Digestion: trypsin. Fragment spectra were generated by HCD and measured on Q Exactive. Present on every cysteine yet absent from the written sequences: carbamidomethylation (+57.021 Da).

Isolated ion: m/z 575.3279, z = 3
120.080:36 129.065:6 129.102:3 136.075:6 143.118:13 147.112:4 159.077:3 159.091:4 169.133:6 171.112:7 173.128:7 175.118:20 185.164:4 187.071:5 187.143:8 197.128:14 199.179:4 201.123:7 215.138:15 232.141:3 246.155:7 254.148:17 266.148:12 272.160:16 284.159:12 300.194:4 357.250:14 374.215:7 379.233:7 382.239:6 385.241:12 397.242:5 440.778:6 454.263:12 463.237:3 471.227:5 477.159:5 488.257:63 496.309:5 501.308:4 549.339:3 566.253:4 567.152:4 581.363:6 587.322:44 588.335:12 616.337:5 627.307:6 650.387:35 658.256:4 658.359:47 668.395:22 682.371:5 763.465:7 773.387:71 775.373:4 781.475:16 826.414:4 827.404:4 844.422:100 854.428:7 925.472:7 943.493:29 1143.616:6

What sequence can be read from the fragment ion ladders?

The precursor at m/z 575.3279, charge 3+, has a neutral mass of 1722.962 Da.

y ladder from the C-terminus, baseline water + proton = 19.018:
y1 175.118: +156.100 = R
y2 246.155: +71.037 = A
y3 374.215: +128.060 = Q
y4 488.257: +114.042 = N
y5 587.322: +99.065 = V
y6 658.359: +71.037 = A
y7 773.387: +115.028 = D
y8 844.422: +71.035 = A
y9 943.493: +99.071 = V
y11 1143.616: +200.123 = maybe L/I + S, or T + V; order not shown
Between the last y ion and the whole peptide (MH+): 580.35 = an unresolved gap

The b-ion series, read from the N-terminus, with a start of 1.007 (one proton):
b2 215.138: +214.131 = maybe L/I + T; order not shown
b3 272.160: +57.022 = G
b4 385.241: +113.081 = L/I
b6 581.363: +196.122 = maybe P + V; order not shown
b7 668.395: +87.032 = S
b8 781.475: +113.080 = L/I

What the steps support is <214.131>GL<196.122>SLVADAVNQAR; they leave the rest open. Read L as L or I.

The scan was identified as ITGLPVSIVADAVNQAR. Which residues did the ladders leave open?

214.131: IT, 214.132 by calculation
196.122: PV, 196.121 by calculation
Peptide mass: 1722.963 Da (calculated).

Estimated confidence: 0.99
Peaks accounted for:
143.118	internal-GL-CO
159.077	internal-TG
171.112	internal-GL
173.128	internal-SI-CO
175.118	y_1
187.071	internal-AD
187.143	a_2
197.128	b_2-H2O
201.123	internal-SI
215.138	b_2
246.155	y_2
254.148	b_3-H2O
266.148	internal-PVS-H2O
272.160	b_3
284.159	internal-PVS
357.250	a_4
374.215	y_3
385.241	b_4
397.242	internal-LPVS
471.227	y_4-NH3
488.257	y_4
496.309	internal-PVSIV
581.363	b_6
587.322	y_5
650.387	b_7-H2O
658.359	y_6
668.395	b_7
763.465	b_8-H2O
773.387	y_7
781.475	b_8
826.414	y_8-H2O
827.404	y_8-NH3
844.422	y_8
925.472	y_9-H2O
943.493	y_9
1143.616	y_11